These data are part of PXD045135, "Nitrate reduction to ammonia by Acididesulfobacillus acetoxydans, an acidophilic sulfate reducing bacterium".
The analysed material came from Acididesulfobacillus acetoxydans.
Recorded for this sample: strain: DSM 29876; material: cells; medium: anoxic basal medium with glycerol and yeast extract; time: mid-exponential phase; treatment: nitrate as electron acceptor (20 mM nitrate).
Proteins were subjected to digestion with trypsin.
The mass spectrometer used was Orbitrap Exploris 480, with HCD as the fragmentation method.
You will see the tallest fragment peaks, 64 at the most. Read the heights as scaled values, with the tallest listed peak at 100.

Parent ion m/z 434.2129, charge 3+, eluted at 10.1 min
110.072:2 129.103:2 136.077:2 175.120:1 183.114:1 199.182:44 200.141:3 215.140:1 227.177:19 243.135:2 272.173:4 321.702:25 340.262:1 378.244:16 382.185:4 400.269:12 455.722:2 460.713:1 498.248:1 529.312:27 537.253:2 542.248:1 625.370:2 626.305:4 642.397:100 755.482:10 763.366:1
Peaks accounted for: 175.120: y1 +R | 498.248: y4 +HEG | 626.305: y6 +GA | 763.366: y7 +H | 382.185: y7^2 | 455.722: y8^2 +F | 537.253: y9^2 +Y | 200.141: a2 | 110.072: imm H | 136.077: imm Y
First choice: NLYFHGAHEGR - high, 90%
Modifications: none
Elemental formula: C58H81N19O16
Monoisotopic mass: 1299.6109 Da
Precursor error: +4.6 ppm
Backbone bonds with an ion: 6 of 10
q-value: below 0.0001
From protein: Pyridoxamine 5'-phosphate oxidase (DEACI_1155, A0A8S0WWX2)
Organism: Acididesulfobacillus acetoxydans
Likely co-fragmented peptide: LILEKPR, charge 2, m/z 434.79; its peaks: 227.177: b2 | 272.173: y2 | 340.262: b3 | 400.269: y3 | 529.312: y4 | 642.397: y5 | 755.482: y6